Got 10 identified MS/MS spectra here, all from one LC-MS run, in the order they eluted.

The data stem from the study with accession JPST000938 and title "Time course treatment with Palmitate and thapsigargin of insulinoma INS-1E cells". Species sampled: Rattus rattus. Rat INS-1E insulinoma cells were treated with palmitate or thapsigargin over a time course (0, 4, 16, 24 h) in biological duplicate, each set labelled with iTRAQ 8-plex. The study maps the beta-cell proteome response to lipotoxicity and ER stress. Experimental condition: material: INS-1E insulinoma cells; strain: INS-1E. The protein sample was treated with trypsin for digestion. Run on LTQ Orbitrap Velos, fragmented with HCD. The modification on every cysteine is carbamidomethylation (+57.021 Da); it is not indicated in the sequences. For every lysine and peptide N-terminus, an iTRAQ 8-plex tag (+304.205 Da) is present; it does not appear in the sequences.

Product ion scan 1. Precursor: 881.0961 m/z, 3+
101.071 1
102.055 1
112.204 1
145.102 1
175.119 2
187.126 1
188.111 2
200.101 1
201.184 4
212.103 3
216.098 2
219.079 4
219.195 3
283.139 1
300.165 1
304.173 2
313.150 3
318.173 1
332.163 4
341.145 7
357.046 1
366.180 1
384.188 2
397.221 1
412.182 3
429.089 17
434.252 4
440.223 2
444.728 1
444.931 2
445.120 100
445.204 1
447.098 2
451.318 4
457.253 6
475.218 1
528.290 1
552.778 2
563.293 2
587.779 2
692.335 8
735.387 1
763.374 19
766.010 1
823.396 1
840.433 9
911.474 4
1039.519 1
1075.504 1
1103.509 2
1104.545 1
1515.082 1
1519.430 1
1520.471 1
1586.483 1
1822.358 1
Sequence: EEEAPGGEAAASQAQAPTNAPGGAR - 90%
Measured neutral mass: 2640.266 Da
Interpreted peaks:
101.071 1 imm Q
102.055 1 imm E
112.204 1 unassigned
145.102 1 unassigned
175.119 2 y1
187.126 1 unassigned
188.111 2 unassigned
200.101 1 unassigned
201.184 4 unassigned
212.103 3 int(PGG)
216.098 2 unassigned
219.079 4 unassigned
219.195 3 unassigned
283.139 1 int(NAP)
300.165 1 unassigned
304.173 2 unassigned
313.150 3 y7-NH3(2+)
318.173 1 unassigned
332.163 4 unassigned
341.145 7 int(PGGE)
357.046 1 unassigned
366.180 1 unassigned
384.188 2 int(APTN)
397.221 1 unassigned
412.182 3 int(PGGEA)
429.089 17 unassigned
434.252 4 b1
440.223 2 y5-NH3
444.728 1 unassigned
444.931 2 unassigned
445.120 100 unassigned
445.204 1 unassigned
447.098 2 unassigned
451.318 4 unassigned
457.253 6 y5
475.218 1 unassigned
528.290 1 y6
552.778 2 unassigned
563.293 2 b2
587.779 2 unassigned
692.335 8 b3
735.387 1 a4
763.374 19 b4
766.010 1 unassigned
823.396 1 y9-NH3
840.433 9 y9
911.474 4 y10
1039.519 1 y11
1075.504 1 a8
1103.509 2 b8
1104.545 1 y24(2+)
1515.082 1 unassigned
1519.430 1 unassigned
1520.471 1 unassigned
1586.483 1 unassigned
1822.358 1 unassigned

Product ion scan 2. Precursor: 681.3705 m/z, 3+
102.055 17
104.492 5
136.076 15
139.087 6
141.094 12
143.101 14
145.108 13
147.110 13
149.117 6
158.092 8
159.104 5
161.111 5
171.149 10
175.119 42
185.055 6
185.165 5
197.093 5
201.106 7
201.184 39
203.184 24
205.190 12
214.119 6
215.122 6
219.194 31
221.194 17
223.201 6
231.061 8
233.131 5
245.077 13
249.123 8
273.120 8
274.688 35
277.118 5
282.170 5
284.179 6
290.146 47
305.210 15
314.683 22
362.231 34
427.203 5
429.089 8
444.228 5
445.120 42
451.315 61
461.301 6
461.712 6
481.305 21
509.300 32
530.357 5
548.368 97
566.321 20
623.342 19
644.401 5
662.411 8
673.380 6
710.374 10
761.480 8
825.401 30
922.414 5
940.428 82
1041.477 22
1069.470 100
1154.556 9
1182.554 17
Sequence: GFGGSDDELVVNPK - 99%
Measured neutral mass: 2041.090 Da
Interpreted peaks:
102.055 17 imm E
104.492 5 unassigned
136.076 15 unassigned
139.087 6 unassigned
141.094 12 unassigned
143.101 14 unassigned
145.108 13 unassigned
147.110 13 unassigned
149.117 6 unassigned
158.092 8 unassigned
159.104 5 unassigned
161.111 5 unassigned
171.149 10 unassigned
175.119 42 unassigned
185.055 6 unassigned
185.165 5 unassigned
197.093 5 unassigned
201.106 7 unassigned
201.184 39 unassigned
203.184 24 unassigned
205.190 12 unassigned
214.119 6 int(VN)
215.122 6 unassigned
219.194 31 unassigned
221.194 17 unassigned
223.201 6 unassigned
231.061 8 int(DD)
233.131 5 unassigned
245.077 13 int(DE)
249.123 8 unassigned
273.120 8 unassigned
274.688 35 y2(2+)
277.118 5 unassigned
282.170 5 unassigned
284.179 6 unassigned
290.146 47 unassigned
305.210 15 intact tag
314.683 22 unassigned
362.231 34 b1
427.203 5 unassigned
429.089 8 unassigned
444.228 5 unassigned
445.120 42 unassigned
451.315 61 y1
461.301 6 unassigned
461.712 6 unassigned
481.305 21 a2
509.300 32 b2
530.357 5 y2-H2O
548.368 97 y2
566.321 20 b3
623.342 19 b4
644.401 5 y3-H2O
662.411 8 y3
673.380 6 unassigned
710.374 10 b5
761.480 8 y4
825.401 30 b6
922.414 5 b7-H2O
940.428 82 b7
1041.477 22 a8
1069.470 100 b8
1154.556 9 a9
1182.554 17 b9

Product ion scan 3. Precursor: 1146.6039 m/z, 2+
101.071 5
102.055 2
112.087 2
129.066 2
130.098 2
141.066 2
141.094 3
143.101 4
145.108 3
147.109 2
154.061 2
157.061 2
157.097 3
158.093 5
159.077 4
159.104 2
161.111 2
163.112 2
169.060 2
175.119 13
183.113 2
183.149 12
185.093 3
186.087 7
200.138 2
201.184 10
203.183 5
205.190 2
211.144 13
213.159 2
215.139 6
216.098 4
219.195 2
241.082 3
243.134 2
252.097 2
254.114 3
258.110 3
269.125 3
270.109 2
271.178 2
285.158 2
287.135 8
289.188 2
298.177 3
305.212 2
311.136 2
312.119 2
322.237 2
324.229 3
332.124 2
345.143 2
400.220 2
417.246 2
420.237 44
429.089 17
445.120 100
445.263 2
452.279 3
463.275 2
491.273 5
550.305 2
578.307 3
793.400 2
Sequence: DASSQEASSPLLTGQVLER - 90%
Measured neutral mass: 2291.193 Da
Interpreted peaks:
101.071 5 imm Q
102.055 2 imm E
112.087 2 imm R-NH3
129.066 2 unassigned
130.098 2 unassigned
141.066 2 unassigned
141.094 3 unassigned
143.101 4 unassigned
145.108 3 unassigned
147.109 2 unassigned
154.061 2 unassigned
157.061 2 unassigned
157.097 3 unassigned
158.093 5 y1-NH3
159.077 4 unassigned
159.104 2 unassigned
161.111 2 unassigned
163.112 2 unassigned
169.060 2 unassigned
175.119 13 y1
183.113 2 unassigned
183.149 12 unassigned
185.093 3 unassigned
186.087 7 unassigned
200.138 2 unassigned
201.184 10 unassigned
203.183 5 unassigned
205.190 2 unassigned
211.144 13 unassigned
213.159 2 unassigned
215.139 6 unassigned
216.098 4 unassigned
219.195 2 unassigned
241.082 3 unassigned
243.134 2 unassigned
252.097 2 unassigned
254.114 3 unassigned
258.110 3 unassigned
269.125 3 unassigned
270.109 2 unassigned
271.178 2 unassigned
285.158 2 int(GQV)
287.135 8 y2-NH3
289.188 2 unassigned
298.177 3 int(SPL)
305.212 2 intact tag
311.136 2 unassigned
312.119 2 unassigned
322.237 2 unassigned
324.229 3 int(PLL)
332.124 2 unassigned
345.143 2 int(SQE)
400.220 2 y3-NH3
417.246 2 y3
420.237 44 b1
429.089 17 unassigned
445.120 100 unassigned
445.263 2 unassigned
452.279 3 unassigned
463.275 2 a2
491.273 5 b2
550.305 2 a3
578.307 3 b3
793.400 2 b5

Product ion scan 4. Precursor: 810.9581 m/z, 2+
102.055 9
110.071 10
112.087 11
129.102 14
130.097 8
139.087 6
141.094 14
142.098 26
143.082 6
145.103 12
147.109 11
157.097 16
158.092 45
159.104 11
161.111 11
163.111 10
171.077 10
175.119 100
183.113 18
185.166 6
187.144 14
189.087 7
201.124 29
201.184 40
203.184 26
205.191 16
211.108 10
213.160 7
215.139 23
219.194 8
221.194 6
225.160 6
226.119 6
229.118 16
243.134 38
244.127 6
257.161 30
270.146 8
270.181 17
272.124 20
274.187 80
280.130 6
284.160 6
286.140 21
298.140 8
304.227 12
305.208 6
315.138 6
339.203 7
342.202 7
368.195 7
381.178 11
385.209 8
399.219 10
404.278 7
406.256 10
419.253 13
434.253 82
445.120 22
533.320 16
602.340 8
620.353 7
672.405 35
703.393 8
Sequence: EVSTLDGVLEVR - 99%
Measured neutral mass: 1619.902 Da
Interpreted peaks:
102.055 9 imm E
110.071 10 unassigned
112.087 11 imm R-NH3
129.102 14 unassigned
130.097 8 unassigned
139.087 6 unassigned
141.094 14 unassigned
142.098 26 unassigned
143.082 6 unassigned
145.103 12 unassigned
147.109 11 unassigned
157.097 16 unassigned
158.092 45 y1-NH3
159.104 11 unassigned
161.111 11 unassigned
163.111 10 unassigned
171.077 10 unassigned
175.119 100 y1
183.113 18 unassigned
185.166 6 unassigned
187.144 14 unassigned
189.087 7 unassigned
201.124 29 unassigned
201.184 40 unassigned
203.184 26 unassigned
205.191 16 unassigned
211.108 10 unassigned
213.160 7 unassigned
215.139 23 unassigned
219.194 8 unassigned
221.194 6 unassigned
225.160 6 unassigned
226.119 6 unassigned
229.118 16 unassigned
243.134 38 unassigned
244.127 6 unassigned
257.161 30 y2-NH3
270.146 8 unassigned
270.181 17 int(GVL)
272.124 20 int(DGV)
274.187 80 y2
280.130 6 unassigned
284.160 6 unassigned
286.140 21 int(LDG)
298.140 8 unassigned
304.227 12 unassigned
305.208 6 intact tag
315.138 6 unassigned
339.203 7 unassigned
342.202 7 int(VLE)
368.195 7 unassigned
381.178 11 unassigned
385.209 8 int(LDGV)
399.219 10 int(GVLE)
404.278 7 unassigned
406.256 10 a1
419.253 13 unassigned
434.253 82 b1
445.120 22 unassigned
533.320 16 b2
602.340 8 b3-H2O
620.353 7 b3
672.405 35 y6
703.393 8 b4-H2O

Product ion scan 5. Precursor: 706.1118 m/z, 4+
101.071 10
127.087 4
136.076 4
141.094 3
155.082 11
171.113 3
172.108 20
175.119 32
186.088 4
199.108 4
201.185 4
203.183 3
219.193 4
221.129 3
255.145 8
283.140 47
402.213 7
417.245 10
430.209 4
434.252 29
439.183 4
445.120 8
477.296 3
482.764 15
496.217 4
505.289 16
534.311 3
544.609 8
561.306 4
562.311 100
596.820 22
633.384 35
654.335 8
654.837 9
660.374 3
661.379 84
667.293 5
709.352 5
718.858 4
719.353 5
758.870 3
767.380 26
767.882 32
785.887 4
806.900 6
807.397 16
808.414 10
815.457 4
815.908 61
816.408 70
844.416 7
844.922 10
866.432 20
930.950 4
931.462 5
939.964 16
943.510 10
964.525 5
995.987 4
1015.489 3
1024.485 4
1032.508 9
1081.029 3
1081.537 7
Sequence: EAGVPGQFTPPEDLDRVYELER - 99%
Measured neutral mass: 2820.418 Da
Interpreted peaks:
101.071 10 imm Q
127.087 4 int(PG-CO)
136.076 4 imm Y
141.094 3 unassigned
155.082 11 int(PG)
171.113 3 int(TP-CO)
172.108 20 unassigned
175.119 32 y1
186.088 4 int(GQ)
199.108 4 int(TP)
201.185 4 unassigned
203.183 3 unassigned
219.193 4 unassigned
221.129 3 unassigned
255.145 8 unassigned
283.140 47 int(PGQ)
402.213 7 unassigned
417.245 10 y3
430.209 4 int(PGQF)
434.252 29 b1
439.183 4 int(PPED)
445.120 8 unassigned
477.296 3 a2
482.764 15 y7(2+)
496.217 4 unassigned
505.289 16 b2
534.311 3 a3
544.609 8 unassigned
561.306 4 unassigned
562.311 100 b3
596.820 22 y9(2+)
633.384 35 a4
654.335 8 y10(2+)
654.837 9 y10(2+) 13C
660.374 3 unassigned
661.379 84 b4
667.293 5 int(PPEDLD)
709.352 5 y5
718.858 4 y11(2+)
719.353 5 y11(2+) 13C
758.870 3 y12-NH3(2+)
767.380 26 y12(2+)
767.882 32 y12(2+) 13C
785.887 4 unassigned
806.900 6 y13-H2O(2+)
807.397 16 y13-NH3(2+)
808.414 10 y6
815.457 4 b6
815.908 61 y13(2+)
816.408 70 y13(2+) 13C
844.416 7 unassigned
844.922 10 unassigned
866.432 20 y14(2+)
930.950 4 y15-H2O(2+)
931.462 5 y15-NH3(2+)
939.964 16 y15(2+)
943.510 10 b7
964.525 5 y7
995.987 4 unassigned
1015.489 3 unassigned
1024.485 4 unassigned
1032.508 9 y17(2+)
1081.029 3 y18(2+)
1081.537 7 y18(2+) 13C

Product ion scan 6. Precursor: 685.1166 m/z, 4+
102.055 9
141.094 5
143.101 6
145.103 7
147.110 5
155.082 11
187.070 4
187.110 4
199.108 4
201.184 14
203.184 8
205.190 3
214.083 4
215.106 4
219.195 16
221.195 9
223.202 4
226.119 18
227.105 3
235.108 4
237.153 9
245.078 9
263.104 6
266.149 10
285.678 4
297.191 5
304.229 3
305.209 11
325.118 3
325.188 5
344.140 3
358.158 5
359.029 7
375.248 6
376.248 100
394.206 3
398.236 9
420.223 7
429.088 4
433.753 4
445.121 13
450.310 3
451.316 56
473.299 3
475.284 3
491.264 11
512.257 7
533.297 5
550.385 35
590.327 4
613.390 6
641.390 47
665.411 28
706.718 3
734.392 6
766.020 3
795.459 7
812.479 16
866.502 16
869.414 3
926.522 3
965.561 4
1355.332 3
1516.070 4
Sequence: APPAPGAVSGSSGEVDELFDVK - 90%
Measured neutral mass: 2736.437 Da
Interpreted peaks:
102.055 9 imm E
141.094 5 unassigned
143.101 6 unassigned
145.103 7 unassigned
147.110 5 unassigned
155.082 11 int(PG)
187.070 4 int(GE)
187.110 4 int(VS)
199.108 4 unassigned
201.184 14 unassigned
203.184 8 unassigned
205.190 3 unassigned
214.083 4 unassigned
215.106 4 unassigned
219.195 16 unassigned
221.195 9 unassigned
223.202 4 unassigned
226.119 18 int(APG)
227.105 3 unassigned
235.108 4 int(FD-CO)
237.153 9 unassigned
245.078 9 int(DE)
263.104 6 int(FD)
266.149 10 int(PPA)
285.678 4 unassigned
297.191 5 unassigned
304.229 3 unassigned
305.209 11 intact tag
325.118 3 unassigned
325.188 5 int(PGAV)
344.140 3 int(EVD)
358.158 5 int(DEL)
359.029 7 unassigned
375.248 6 unassigned
376.248 100 b1
394.206 3 int(PAPGA)
398.236 9 unassigned
420.223 7 int(PPAPG)
429.088 4 unassigned
433.753 4 unassigned
445.121 13 unassigned
450.310 3 unassigned
451.316 56 y1
473.299 3 b2
475.284 3 unassigned
491.264 11 int(PPAPGA)
512.257 7 unassigned
533.297 5 unassigned
550.385 35 y2
590.327 4 unassigned
613.390 6 a4
641.390 47 b4
665.411 28 y3
706.718 3 unassigned
734.392 6 unassigned
766.020 3 unassigned
795.459 7 b6
812.479 16 y4
866.502 16 b7
869.414 3 unassigned
926.522 3 unassigned
965.561 4 b8
1355.332 3 unassigned
1516.070 4 unassigned

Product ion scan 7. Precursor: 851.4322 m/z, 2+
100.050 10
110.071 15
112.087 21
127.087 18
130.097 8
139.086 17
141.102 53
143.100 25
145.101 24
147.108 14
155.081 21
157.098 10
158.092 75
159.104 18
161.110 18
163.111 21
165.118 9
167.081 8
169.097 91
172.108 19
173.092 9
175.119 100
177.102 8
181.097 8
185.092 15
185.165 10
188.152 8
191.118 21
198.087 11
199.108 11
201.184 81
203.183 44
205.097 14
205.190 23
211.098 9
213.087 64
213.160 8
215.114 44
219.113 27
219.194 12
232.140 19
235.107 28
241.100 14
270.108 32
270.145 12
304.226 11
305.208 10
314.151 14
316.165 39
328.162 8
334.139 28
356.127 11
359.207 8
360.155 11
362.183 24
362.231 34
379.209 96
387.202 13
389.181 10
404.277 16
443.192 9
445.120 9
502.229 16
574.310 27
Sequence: GPDFTPAFADFGR - 90%
Measured neutral mass: 1700.850 Da
Interpreted peaks:
100.050 10 unassigned
110.071 15 unassigned
112.087 21 imm R-NH3
127.087 18 unassigned
130.097 8 unassigned
139.086 17 unassigned
141.102 53 unassigned
143.100 25 unassigned
145.101 24 unassigned
147.108 14 unassigned
155.081 21 unassigned
157.098 10 unassigned
158.092 75 y1-NH3
159.104 18 unassigned
161.110 18 unassigned
163.111 21 unassigned
165.118 9 unassigned
167.081 8 unassigned
169.097 91 unassigned
172.108 19 unassigned
173.092 9 unassigned
175.119 100 y1
177.102 8 unassigned
181.097 8 unassigned
185.092 15 unassigned
185.165 10 unassigned
188.152 8 unassigned
191.118 21 unassigned
198.087 11 unassigned
199.108 11 unassigned
201.184 81 unassigned
203.183 44 unassigned
205.097 14 unassigned
205.190 23 unassigned
211.098 9 unassigned
213.087 64 unassigned
213.160 8 unassigned
215.114 44 y2-NH3
219.113 27 unassigned
219.194 12 unassigned
232.140 19 y2
235.107 28 unassigned
241.100 14 unassigned
270.108 32 unassigned
270.145 12 int(TPA)
304.226 11 unassigned
305.208 10 intact tag
314.151 14 unassigned
316.165 39 int(PAF)
328.162 8 unassigned
334.139 28 int(FAD)
356.127 11 unassigned
359.207 8 unassigned
360.155 11 int(PDF)
362.183 24 y3-NH3
362.231 34 b1
379.209 96 y3
387.202 13 int(PAFA)
389.181 10 unassigned
404.277 16 unassigned
443.192 9 unassigned
445.120 9 unassigned
502.229 16 int(PAFAD)
574.310 27 b3

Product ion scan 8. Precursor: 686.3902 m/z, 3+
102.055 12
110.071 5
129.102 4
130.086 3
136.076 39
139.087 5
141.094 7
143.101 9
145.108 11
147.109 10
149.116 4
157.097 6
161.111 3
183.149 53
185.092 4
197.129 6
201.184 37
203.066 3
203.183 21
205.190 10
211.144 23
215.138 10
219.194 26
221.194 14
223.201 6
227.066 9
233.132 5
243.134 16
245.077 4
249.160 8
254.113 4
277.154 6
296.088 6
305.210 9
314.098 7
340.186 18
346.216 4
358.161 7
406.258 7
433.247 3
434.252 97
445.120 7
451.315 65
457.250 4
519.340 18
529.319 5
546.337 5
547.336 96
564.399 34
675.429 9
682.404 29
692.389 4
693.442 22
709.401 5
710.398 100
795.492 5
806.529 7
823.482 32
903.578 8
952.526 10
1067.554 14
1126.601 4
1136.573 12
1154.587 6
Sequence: ELYLEDSPLELK - 99%
Measured neutral mass: 2056.149 Da
Interpreted peaks:
102.055 12 imm E
110.071 5 unassigned
129.102 4 unassigned
130.086 3 unassigned
136.076 39 imm Y
139.087 5 unassigned
141.094 7 unassigned
143.101 9 unassigned
145.108 11 unassigned
147.109 10 unassigned
149.116 4 unassigned
157.097 6 int(SP-CO)
161.111 3 unassigned
183.149 53 int(PL-CO)
185.092 4 int(SP)
197.129 6 unassigned
201.184 37 unassigned
203.066 3 int(DS)
203.183 21 unassigned
205.190 10 unassigned
211.144 23 int(PL)
215.138 10 int(LE-CO)
219.194 26 unassigned
221.194 14 unassigned
223.201 6 unassigned
227.066 9 int(ED-H2O)
233.132 5 unassigned
243.134 16 int(LE)
245.077 4 int(ED)
249.160 8 int(LY-CO)
254.113 4 unassigned
277.154 6 int(LY)
296.088 6 unassigned
305.210 9 intact tag
314.098 7 unassigned
340.186 18 int(PLE)
346.216 4 unassigned
358.161 7 int(LED)
406.258 7 a1
433.247 3 unassigned
434.252 97 b1
445.120 7 unassigned
451.315 65 y1
457.250 4 unassigned
519.340 18 a2
529.319 5 unassigned
546.337 5 unassigned
547.336 96 b2
564.399 34 y2
675.429 9 y3-H2O
682.404 29 a3
692.389 4 b3-H2O
693.442 22 y3
709.401 5 unassigned
710.398 100 b3
795.492 5 a4
806.529 7 y4
823.482 32 b4
903.578 8 y5
952.526 10 b5
1067.554 14 b6
1126.601 4 a7
1136.573 12 b7-H2O
1154.587 6 b7

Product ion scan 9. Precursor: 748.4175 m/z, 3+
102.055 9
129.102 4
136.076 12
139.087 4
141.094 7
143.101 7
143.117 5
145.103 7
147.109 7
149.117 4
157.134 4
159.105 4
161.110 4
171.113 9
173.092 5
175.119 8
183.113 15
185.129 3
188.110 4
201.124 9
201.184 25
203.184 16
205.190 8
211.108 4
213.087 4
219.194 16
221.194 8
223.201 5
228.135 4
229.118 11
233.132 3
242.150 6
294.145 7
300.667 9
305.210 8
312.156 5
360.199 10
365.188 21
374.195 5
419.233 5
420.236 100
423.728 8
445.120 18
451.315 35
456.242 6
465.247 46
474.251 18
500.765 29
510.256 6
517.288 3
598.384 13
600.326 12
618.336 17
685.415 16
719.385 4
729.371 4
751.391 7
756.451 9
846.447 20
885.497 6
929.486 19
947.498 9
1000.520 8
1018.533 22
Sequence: DPTEVTAIGAVEASFK - 99%
Measured neutral mass: 2242.231 Da
Interpreted peaks:
102.055 9 imm E
129.102 4 unassigned
136.076 12 unassigned
139.087 4 unassigned
141.094 7 unassigned
143.101 7 unassigned
143.117 5 unassigned
145.103 7 unassigned
147.109 7 unassigned
149.117 4 unassigned
157.134 4 unassigned
159.105 4 unassigned
161.110 4 unassigned
171.113 9 unassigned
173.092 5 unassigned
175.119 8 unassigned
183.113 15 unassigned
185.129 3 unassigned
188.110 4 unassigned
201.124 9 unassigned
201.184 25 unassigned
203.184 16 unassigned
205.190 8 unassigned
211.108 4 unassigned
213.087 4 unassigned
219.194 16 unassigned
221.194 8 unassigned
223.201 5 unassigned
228.135 4 int(GAV)
229.118 11 unassigned
233.132 3 unassigned
242.150 6 int(AIG)
294.145 7 unassigned
300.667 9 unassigned
305.210 8 intact tag
312.156 5 unassigned
360.199 10 unassigned
365.188 21 unassigned
374.195 5 unassigned
419.233 5 unassigned
420.236 100 b1
423.728 8 unassigned
445.120 18 unassigned
451.315 35 y1
456.242 6 unassigned
465.247 46 unassigned
474.251 18 unassigned
500.765 29 unassigned
510.256 6 unassigned
517.288 3 b2
598.384 13 y2
600.326 12 b3-H2O
618.336 17 b3
685.415 16 y3
719.385 4 unassigned
729.371 4 b4-H2O
751.391 7 unassigned
756.451 9 y4
846.447 20 b5
885.497 6 y5
929.486 19 b6-H2O
947.498 9 b6
1000.520 8 b7-H2O
1018.533 22 b7

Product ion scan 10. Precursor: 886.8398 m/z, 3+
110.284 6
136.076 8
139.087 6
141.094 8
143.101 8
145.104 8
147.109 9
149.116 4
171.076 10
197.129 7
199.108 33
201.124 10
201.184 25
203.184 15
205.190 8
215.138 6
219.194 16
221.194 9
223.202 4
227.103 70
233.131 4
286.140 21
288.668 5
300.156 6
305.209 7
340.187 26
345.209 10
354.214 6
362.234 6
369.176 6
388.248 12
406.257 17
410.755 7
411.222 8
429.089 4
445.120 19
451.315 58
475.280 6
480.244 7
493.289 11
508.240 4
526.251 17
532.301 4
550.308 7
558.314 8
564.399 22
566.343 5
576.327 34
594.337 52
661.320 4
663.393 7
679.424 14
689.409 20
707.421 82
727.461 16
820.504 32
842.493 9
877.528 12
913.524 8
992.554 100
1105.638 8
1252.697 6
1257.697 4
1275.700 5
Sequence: TSTILGDITSIPELADYIK - 99%
Measured neutral mass: 2657.498 Da
Interpreted peaks:
110.284 6 unassigned
136.076 8 imm Y
139.087 6 unassigned
141.094 8 unassigned
143.101 8 unassigned
145.104 8 unassigned
147.109 9 unassigned
149.116 4 unassigned
171.076 10 unassigned
197.129 7 int(TI-H2O)
199.108 33 int(PE-CO)
201.124 10 int(SI)
201.184 25 unassigned
203.184 15 unassigned
205.190 8 unassigned
215.138 6 int(TI)
219.194 16 unassigned
221.194 9 unassigned
223.202 4 unassigned
227.103 70 int(PE)
233.131 4 unassigned
286.140 21 int(LGD)
288.668 5 unassigned
300.156 6 int(LAD)
305.209 7 intact tag
340.187 26 int(IPE)
345.209 10 unassigned
354.214 6 unassigned
362.234 6 unassigned
369.176 6 unassigned
388.248 12 unassigned
406.257 17 b1
410.755 7 unassigned
411.222 8 int(PELA)
429.089 4 unassigned
445.120 19 unassigned
451.315 58 y1
475.280 6 b2-H2O
480.244 7 unassigned
493.289 11 b2
508.240 4 unassigned
526.251 17 int(PELAD)
532.301 4 unassigned
550.308 7 unassigned
558.314 8 unassigned
564.399 22 y2
566.343 5 a3
576.327 34 b3-H2O
594.337 52 b3
661.320 4 unassigned
663.393 7 unassigned
679.424 14 a4
689.409 20 b4-H2O
707.421 82 b4
727.461 16 y3
820.504 32 b5
842.493 9 y4
877.528 12 b6
913.524 8 y5
992.554 100 b7
1105.638 8 b8
1252.697 6 y8
1257.697 4 unassigned
1275.700 5 b10-H2O